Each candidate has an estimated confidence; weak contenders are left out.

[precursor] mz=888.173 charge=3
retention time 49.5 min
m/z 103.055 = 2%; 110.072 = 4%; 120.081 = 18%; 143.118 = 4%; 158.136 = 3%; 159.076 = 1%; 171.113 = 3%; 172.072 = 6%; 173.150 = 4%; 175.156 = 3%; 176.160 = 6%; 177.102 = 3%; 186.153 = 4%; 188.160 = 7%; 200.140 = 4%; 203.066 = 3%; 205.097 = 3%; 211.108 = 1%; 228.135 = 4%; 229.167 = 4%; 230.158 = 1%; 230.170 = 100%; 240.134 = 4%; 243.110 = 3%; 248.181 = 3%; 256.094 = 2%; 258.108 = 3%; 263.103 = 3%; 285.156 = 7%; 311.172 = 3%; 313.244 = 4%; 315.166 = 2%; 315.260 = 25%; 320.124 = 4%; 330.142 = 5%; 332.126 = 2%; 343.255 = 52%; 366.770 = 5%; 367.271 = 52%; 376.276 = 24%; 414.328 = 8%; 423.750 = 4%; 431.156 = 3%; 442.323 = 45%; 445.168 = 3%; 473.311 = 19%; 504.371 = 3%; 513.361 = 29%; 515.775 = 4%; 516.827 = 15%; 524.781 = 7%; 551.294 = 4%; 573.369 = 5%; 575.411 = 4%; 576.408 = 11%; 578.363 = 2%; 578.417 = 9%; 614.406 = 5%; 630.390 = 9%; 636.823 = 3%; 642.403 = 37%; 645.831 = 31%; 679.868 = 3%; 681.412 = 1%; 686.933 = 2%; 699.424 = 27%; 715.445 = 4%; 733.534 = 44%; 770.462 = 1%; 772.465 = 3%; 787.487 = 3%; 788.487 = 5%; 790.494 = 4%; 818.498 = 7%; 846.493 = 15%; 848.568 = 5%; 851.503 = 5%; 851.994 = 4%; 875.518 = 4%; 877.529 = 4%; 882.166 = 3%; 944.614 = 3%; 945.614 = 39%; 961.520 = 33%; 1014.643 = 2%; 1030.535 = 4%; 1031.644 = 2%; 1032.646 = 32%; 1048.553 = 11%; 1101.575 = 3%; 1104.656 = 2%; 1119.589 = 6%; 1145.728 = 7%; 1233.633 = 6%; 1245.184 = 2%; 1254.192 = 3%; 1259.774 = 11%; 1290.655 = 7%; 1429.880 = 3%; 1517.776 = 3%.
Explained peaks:
376.276 y1
733.534 y2
367.271 y2++
848.568 y3
945.614 y4
473.311 y4++
1032.646 y5
516.827 y5++
1145.728 y6
573.369 y6++
1259.774 y7
630.390 y7++
686.933 y8++
1429.880 y9
715.445 y9++
772.465 y10++
851.503 y12++
343.255 b1
442.323 b2
513.361 b3
642.403 b4
699.424 b5
846.493 b6
961.520 b7
1048.553 b8
1119.589 b9
1233.633 b10
1290.655 b11
1517.776 b13
1014.643 y5-H2O
681.412 b5-H2O
1030.535 b8-H2O
1101.575 b9-H2O
315.260 a1
414.328 a2
614.406 a4
818.498 a6
882.166 prec-H2O+++
143.118 VA-CO internal
159.076 SA internal
171.113 VA internal
172.072 NG internal
177.102 GF-CO internal
200.140 IN-CO internal
203.066 DS internal
205.097 GF internal
228.135 IN internal
243.110 ANG internal
258.108 AEG internal
263.103 FD internal
285.156 NGI internal
315.166 NIS internal
320.124 GFD internal
330.142 SANG internal
120.081 Imm-F
230.170 tag ion
Candidate: (tmt)-LVAEGFDSANGINISPDK(tmt)K(tmt) - firm
Bonds covered: 18 of 18; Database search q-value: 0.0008; Protein's organism: Mus musculus; Neutral mass: 2661.497 Da; Order not shown by the fragments: none

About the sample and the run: Sample species: Mus musculus. Conditions of this sample: strain: C57BL/6 background; material: tibialis anterior muscle; health: mixed: healthy and Duchenne muscular dystrophy models; time: 16 weeks of age; multiplexed genotypes: wild type, mdx, mdx52 (3 mice each); fraction: IEF fraction 50. Proteins were cut into peptides with trypsin. Instrument used: Q Exactive. Fragmentation used: HCD.